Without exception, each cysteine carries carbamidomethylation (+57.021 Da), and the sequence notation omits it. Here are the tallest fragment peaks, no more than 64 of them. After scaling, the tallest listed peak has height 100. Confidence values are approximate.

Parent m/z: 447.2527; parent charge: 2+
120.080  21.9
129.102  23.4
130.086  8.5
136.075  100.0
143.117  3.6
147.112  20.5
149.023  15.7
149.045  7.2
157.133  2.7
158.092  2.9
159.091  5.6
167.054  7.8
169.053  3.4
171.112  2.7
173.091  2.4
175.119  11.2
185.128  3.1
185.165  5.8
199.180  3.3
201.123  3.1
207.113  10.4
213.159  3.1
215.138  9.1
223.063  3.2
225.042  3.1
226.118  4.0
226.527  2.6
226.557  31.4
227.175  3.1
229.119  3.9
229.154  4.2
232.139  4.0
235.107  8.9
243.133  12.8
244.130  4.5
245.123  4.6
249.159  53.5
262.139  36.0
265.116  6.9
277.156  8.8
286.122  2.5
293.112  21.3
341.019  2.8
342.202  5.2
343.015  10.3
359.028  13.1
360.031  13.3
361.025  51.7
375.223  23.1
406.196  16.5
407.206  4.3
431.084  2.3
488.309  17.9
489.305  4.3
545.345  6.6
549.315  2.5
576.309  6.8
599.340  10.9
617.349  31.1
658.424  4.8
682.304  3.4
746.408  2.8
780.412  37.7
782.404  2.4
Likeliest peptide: LYELLDK (99%)
Modifications: none; Chemical formula: C42H68N8O13; Theoretical neutral mass: 892.4906 Da; Precursor mass error: +0.3 ppm; Share of listed intensity explained: 60%; Cleavages seen: 6 of 6; Order not fixed by the main ion series: none
Matched peaks: 147.112 is y1, 262.139 is y2, 375.223 is y3, 488.309 is y4, 617.349 is y5, 780.412 is y6, 277.156 is b2, 406.196 is b3, 129.102 is y1-H2O, 130.086 is y1-NH3, 244.130 is y2-H2O, 599.340 is y5-H2O, 249.159 is a2, 199.180 is internal-LL-CO, 201.123 is internal-LD-CO, 215.138 is internal-EL-CO, 227.175 is internal-LL, 229.119 is internal-LD, 243.133 is internal-EL, 265.116 is internal-YE-CO, 293.112 is internal-YE, 342.202 is internal-LLD, 136.075 is imm Y

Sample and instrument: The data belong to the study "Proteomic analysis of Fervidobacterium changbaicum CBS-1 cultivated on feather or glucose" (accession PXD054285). The material is from Fervidobacterium changbaicum. Comparative shotgun proteomics of the thermophilic bacterium Fervidobacterium changbaicum CBS-1 grown anaerobically on chicken feather or glucose as sole carbon source. Cellular proteome and exoproteome were analysed to find enzymes involved in feather keratin degradation. Conditions of this sample: strain: CBS-1; genome: CP026721. The sample was digested using trypsin. The data come from Orbitrap Exploris 480.